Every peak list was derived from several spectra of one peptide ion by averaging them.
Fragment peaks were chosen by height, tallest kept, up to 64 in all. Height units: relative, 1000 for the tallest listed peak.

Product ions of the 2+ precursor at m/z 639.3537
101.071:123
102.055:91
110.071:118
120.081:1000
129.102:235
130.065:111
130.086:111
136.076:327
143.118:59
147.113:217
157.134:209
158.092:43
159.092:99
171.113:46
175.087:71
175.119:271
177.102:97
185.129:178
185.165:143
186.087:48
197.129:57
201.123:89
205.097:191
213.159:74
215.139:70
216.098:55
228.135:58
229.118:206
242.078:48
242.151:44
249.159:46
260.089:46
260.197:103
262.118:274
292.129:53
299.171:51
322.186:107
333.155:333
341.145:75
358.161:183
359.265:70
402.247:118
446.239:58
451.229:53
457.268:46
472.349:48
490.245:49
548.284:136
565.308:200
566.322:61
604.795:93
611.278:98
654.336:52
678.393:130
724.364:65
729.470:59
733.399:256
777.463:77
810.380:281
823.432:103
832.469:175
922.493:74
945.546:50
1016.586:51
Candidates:
1) FNALVGKPEFR | 99%
Theoretical neutral mass: 1276.6928 Da
Bond coverage: 8 of 10
From protein: Intermembrane phospholipid transport system permease protein MlaE (mlaE, P64606)
Position in protein: 28-38
Peak assignments: 120.08 immonium F, 333.16 b3, 262.12 b2, 175.12 y1, 733.40 y6, 832.47 y7, 548.28 y4, 322.19 y2, 102.06 immonium E, 446.24 b4, 451.23 y3, 1016.59 y9, 299.17 int(NAL), 945.55 y8, 158.09 y1-NH3

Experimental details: The sample comes from Escherichia coli. Ions fragmented via HCD.